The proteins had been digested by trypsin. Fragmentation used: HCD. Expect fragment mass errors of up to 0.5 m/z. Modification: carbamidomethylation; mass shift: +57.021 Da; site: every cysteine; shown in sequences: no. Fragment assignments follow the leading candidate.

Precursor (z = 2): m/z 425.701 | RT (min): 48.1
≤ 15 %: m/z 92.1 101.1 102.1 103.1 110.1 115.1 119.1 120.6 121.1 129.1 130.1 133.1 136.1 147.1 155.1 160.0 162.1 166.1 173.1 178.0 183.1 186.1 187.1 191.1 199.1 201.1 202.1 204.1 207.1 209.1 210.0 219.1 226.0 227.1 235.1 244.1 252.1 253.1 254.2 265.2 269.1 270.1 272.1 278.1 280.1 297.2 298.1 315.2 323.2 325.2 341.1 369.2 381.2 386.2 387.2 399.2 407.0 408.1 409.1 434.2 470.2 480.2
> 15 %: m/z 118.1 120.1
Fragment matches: y1 +V 118.1, y2 +F 265.2, b2 +EN 244.1, b3 +A 315.2, b3-H2O 297.2, a1 102.1, imm F 120.1
Peptide call: ENAEAAFV
Certainty: 95%
Runners-up: -
Modifications: none | Molecular formula: C37H55N9O14 | Calculated monoisotopic mass: 849.3868 Da | Cleavages seen: 4 of 7 | Observed mass: 849.387 Da | Termini: one end was not made by the enzyme